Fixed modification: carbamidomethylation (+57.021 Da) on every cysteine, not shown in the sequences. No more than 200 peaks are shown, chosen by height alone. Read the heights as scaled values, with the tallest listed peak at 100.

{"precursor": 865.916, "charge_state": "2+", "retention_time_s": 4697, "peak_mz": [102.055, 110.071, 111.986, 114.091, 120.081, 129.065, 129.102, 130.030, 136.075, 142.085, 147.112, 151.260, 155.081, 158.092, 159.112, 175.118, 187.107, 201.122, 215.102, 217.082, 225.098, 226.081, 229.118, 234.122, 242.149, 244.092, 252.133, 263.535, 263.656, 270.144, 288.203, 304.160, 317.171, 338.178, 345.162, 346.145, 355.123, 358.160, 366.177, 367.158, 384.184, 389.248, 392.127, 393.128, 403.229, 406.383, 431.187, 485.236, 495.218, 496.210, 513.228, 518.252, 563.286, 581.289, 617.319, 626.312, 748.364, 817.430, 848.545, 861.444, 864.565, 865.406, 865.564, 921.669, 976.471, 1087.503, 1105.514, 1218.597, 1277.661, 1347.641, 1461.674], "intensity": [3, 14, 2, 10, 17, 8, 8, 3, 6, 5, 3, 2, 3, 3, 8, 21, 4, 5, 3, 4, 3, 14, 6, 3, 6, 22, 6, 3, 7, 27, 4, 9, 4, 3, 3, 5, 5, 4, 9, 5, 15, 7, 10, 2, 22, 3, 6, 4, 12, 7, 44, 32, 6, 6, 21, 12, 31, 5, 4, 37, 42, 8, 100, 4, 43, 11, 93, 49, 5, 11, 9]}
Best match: (fo)-LQNEIEDLMVDVER - 85%
PTMs: formylation on the N-terminus | Theoretical neutral mass: 1729.8193 Da | Explained intensity: 64% | Cleavages seen: 13 of 13 | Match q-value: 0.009
Interpreted peaks: {"175.118": "y1", "304.160": "y2", "403.229": "y3", "518.252": "y4", "617.319": "y5", "748.364": "y6", "861.444": "y7", "976.471": "y8", "1105.514": "y9", "1218.597": "y10", "1347.641": "y11", "1461.674": "y12", "142.085": "b1", "270.144": "b2", "384.184": "b3", "513.228": "b4", "626.312": "b5", "158.092": "y1-NH3", "1087.503": "y9-H2O", "252.133": "b2-H2O", "366.177": "b3-H2O", "367.158": "b3-NH3", "495.218": "b4-H2O", "114.091": "a1", "242.149": "a2", "485.236": "a4", "187.107": "internal-VD-CO", "201.122": "internal-DL-CO", "215.102": "internal-VD", "226.081": "internal-NE-H2O", "229.118": "internal-DL", "244.092": "internal-NE", "358.160": "internal-IED", "102.055": "immonium E"}

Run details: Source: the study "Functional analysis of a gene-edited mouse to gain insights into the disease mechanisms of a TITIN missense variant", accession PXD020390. Sampled organism(s): Mus musculus. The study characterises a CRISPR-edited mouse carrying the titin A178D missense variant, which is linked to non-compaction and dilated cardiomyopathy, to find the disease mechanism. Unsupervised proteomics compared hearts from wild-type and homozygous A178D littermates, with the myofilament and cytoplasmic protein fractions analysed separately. Experimental condition: material: heart. Protease used: trypsin. Instrument = Q Exactive.